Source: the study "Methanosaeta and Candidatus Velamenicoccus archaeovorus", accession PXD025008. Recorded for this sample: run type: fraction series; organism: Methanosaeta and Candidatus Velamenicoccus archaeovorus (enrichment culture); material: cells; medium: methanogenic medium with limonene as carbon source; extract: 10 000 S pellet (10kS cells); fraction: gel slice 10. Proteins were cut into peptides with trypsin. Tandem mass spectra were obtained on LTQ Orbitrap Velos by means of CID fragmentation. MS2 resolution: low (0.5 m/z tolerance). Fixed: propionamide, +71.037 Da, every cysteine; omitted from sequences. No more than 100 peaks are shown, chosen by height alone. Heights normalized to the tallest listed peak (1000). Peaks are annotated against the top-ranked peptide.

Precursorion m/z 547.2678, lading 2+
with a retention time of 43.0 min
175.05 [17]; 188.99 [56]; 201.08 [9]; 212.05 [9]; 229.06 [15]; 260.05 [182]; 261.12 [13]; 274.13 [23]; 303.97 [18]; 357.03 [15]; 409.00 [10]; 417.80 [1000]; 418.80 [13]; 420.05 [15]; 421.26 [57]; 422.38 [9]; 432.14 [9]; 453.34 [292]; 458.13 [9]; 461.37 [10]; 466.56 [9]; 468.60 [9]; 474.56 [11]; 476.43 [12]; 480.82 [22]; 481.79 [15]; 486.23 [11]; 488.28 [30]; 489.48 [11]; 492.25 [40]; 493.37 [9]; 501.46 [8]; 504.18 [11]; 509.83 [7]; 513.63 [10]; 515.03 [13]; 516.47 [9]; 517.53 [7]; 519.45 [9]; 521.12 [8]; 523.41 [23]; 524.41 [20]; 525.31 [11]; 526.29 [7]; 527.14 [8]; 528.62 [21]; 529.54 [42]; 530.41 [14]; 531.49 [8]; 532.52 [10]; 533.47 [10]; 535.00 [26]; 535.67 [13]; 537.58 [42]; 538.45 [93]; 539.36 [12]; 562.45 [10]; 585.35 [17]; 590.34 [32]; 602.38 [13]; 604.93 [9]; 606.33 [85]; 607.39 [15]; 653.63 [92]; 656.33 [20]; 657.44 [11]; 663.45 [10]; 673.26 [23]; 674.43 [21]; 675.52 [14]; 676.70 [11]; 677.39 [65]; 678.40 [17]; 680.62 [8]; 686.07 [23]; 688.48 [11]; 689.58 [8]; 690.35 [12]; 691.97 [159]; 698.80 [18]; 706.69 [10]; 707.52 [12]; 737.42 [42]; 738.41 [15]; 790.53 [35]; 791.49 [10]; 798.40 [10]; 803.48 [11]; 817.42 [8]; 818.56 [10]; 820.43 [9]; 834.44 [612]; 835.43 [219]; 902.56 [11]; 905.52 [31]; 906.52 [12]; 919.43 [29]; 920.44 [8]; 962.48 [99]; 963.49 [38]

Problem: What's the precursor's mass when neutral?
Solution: Applying (m/z − 1.00728) × 2 yields 1092.521 Da.

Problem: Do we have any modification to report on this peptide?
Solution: No modifications to list.

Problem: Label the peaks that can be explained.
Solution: {"417.80": "y7^2+", "834.44": "y7", "453.34": "y8^2+", "835.43": "y7 isotope", "260.05": "b3", "962.48": "y9", "538.45": "precursor-H2O^2+", "606.33": "y5", "421.26": "y3", "188.99": "b2", "737.42": "y6", "492.25": "y4", "963.49": "y9 isotope", "905.52": "y8", "488.28": "b5", "919.43": "b9", "673.26": "b7", "274.13": "y2", "656.33": "b7-NH3", "607.39": "y5 isotope", "738.41": "y6 isotope", "906.52": "y8 isotope", "657.44": "b7-NH3 isotope", "422.38": "y3 isotope", "493.37": "y4 isotope", "920.44": "b9 isotope"}

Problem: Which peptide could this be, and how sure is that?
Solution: MGAPMNAFVR [confident]

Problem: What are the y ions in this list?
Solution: y2, y3, y4, y5, y6, y7, y8 and y9.

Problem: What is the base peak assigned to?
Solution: m/z 417.80: y7^2+, the last 7 residues (PMNAFVR), charge 2+.